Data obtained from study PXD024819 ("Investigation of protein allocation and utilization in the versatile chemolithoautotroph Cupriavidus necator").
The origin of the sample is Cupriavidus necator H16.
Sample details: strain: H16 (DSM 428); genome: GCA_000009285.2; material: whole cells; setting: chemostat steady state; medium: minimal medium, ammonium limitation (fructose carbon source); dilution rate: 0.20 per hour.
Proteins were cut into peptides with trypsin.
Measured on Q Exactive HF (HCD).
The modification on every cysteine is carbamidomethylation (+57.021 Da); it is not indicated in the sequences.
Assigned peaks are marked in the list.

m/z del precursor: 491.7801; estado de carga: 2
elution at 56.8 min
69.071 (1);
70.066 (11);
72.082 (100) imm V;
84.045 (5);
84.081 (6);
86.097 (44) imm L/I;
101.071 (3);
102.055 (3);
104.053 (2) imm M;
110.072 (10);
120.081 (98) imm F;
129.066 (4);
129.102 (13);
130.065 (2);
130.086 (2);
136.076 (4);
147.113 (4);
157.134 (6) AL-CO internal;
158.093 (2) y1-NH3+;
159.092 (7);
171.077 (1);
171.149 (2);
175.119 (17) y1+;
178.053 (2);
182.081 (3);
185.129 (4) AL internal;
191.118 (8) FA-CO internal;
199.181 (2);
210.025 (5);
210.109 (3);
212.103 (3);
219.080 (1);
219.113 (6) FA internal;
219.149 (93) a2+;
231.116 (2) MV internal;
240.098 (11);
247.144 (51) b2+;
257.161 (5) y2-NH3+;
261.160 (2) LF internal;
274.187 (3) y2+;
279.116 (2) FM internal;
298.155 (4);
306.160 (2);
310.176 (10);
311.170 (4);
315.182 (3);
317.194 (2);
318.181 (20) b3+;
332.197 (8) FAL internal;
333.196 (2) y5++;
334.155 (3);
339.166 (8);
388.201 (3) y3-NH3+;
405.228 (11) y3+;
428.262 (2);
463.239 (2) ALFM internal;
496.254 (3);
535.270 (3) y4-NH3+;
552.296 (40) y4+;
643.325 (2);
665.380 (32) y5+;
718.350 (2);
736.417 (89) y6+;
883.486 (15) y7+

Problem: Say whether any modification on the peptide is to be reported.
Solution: No modifications to list.

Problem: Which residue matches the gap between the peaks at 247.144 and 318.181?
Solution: A residue mass of 71.037, that of alanine (A), matches the observed gap of 71.037.

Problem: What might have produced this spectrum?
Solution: VFALFMVR
Confidence: high

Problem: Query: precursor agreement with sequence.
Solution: The calculated m/z is 491.7808, so the error is -1.4 ppm.

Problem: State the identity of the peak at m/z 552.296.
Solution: Peak at m/z 552.296, assigned y4+: the last 4 residues (FMVR), charge 1+.

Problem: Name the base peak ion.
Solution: Identity of m/z 72.082: imm V - the immonium ion of valine.

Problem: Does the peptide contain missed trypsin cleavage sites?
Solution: It has none.